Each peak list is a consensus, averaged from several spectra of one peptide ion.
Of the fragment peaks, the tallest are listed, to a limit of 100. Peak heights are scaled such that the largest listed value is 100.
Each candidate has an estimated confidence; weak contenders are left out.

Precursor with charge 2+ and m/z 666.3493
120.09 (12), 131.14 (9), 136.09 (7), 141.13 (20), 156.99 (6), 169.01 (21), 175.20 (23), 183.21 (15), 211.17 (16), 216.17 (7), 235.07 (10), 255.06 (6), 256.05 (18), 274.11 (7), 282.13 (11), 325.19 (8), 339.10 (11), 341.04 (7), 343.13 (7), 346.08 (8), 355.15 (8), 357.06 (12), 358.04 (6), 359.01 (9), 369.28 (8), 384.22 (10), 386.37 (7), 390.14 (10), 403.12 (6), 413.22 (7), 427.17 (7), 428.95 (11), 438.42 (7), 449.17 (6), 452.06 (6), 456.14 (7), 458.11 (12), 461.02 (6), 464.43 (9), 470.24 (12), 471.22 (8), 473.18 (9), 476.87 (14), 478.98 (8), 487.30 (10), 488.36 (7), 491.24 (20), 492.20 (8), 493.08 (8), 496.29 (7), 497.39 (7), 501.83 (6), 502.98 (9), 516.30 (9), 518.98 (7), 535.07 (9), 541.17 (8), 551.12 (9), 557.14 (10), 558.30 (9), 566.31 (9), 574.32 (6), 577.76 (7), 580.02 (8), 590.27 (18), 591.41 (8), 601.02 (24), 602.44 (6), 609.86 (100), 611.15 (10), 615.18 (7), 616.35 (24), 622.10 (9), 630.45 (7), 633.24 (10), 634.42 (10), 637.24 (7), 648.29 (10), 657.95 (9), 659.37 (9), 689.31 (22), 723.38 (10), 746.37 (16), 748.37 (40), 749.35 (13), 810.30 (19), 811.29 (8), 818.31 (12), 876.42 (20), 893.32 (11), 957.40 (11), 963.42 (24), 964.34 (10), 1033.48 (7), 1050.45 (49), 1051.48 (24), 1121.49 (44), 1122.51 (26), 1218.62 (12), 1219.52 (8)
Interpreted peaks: 175.20 y1 +R, 390.14 y3 +SQ, 491.24 y4 +T, 590.27 y5 +V, 748.37 y7 +SA, 876.42 y8 +Q, 963.42 y9 +S, 1050.45 y10 +S, 1121.49 y11 +A, 1218.62 y12 +P, 609.86 y12++, 211.17 b2 +IP, 282.13 b3 +A, 369.28 b4 +S, 456.14 b5 +S, 156.99 y1-H2O, 1033.48 y10-NH3, 566.31 b6-H2O, 183.21 a2, 473.18 y4-H2O or y9-H2O++, 492.20 y4 isotope, 591.41 y5 isotope, 749.35 y7 isotope, 964.34 y9 isotope, 1051.48 y10 isotope, 1122.51 y11 isotope, 1219.52 y12 isotope
Proposed peptides:
1. IPASSQSAVTSQR (confidence 0.99)
Mods: none
Molecular formula: C54H94N18O21

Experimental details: Organism(s): Zea mays. Method used for fragmentation: HCD. Fragments were measured at unit resolution, so match them within 0.5 m/z.